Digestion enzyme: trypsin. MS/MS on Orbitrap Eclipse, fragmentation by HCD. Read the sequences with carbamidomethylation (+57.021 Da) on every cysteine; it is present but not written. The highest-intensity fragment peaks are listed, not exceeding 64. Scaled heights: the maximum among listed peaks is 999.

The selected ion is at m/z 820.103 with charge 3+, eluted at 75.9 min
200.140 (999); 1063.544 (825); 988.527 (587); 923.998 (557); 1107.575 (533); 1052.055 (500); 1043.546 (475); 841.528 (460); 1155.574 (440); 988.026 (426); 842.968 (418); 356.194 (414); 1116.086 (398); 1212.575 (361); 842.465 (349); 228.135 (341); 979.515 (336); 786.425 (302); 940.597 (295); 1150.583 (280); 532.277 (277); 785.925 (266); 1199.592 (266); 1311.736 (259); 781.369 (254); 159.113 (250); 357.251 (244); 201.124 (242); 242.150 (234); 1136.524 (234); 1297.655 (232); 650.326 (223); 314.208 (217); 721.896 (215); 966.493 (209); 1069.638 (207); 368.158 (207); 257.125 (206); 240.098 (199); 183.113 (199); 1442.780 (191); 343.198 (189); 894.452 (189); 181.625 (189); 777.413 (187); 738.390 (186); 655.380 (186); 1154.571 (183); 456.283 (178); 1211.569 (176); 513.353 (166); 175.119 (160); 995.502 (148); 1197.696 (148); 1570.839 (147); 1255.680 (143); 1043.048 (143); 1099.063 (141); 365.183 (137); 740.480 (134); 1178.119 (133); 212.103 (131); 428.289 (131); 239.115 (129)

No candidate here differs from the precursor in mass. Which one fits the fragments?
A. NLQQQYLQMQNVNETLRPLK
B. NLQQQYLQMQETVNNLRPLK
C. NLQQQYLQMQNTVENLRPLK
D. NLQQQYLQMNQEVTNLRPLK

NLQQQYLQMNQEVTNLRPLK (D). Matching the b and y ions to the spectrum gives 15 for A, 15 for B, 16 for C and 19 for D.

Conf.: very high, 99%
Annotated peaks: 357.25 = y3, 513.35 = y4, 740.48 = y6, 841.53 = y7, 940.60 = y8, 1069.64 = y9, 1197.70 = y10, 1311.74 = y11, 1442.78 = y12, 721.90 = y12^2, 1570.84 = y13, 785.93 = y13^2, 842.47 = y14^2, 924.00 = y15^2, 988.03 = y16^2, 1052.06 = y17^2, 1116.09 = y18^2, 228.14 = b2, 356.19 = b3, 777.41 = y13-NH3^2, 979.52 = y16-NH3^2, 1043.05 = y17-H2O^2, 1043.55 = y17-NH3^2, 1107.58 = y18-NH3^2, 200.14 = a2, 183.11 = int(VT-H2O), 201.12 = int(VT), 242.15 = int(LQ), 257.13 = int(QQ), 786.43 = y13^2 13C, 842.97 = y14^2 13C, 988.53 = y16^2 13C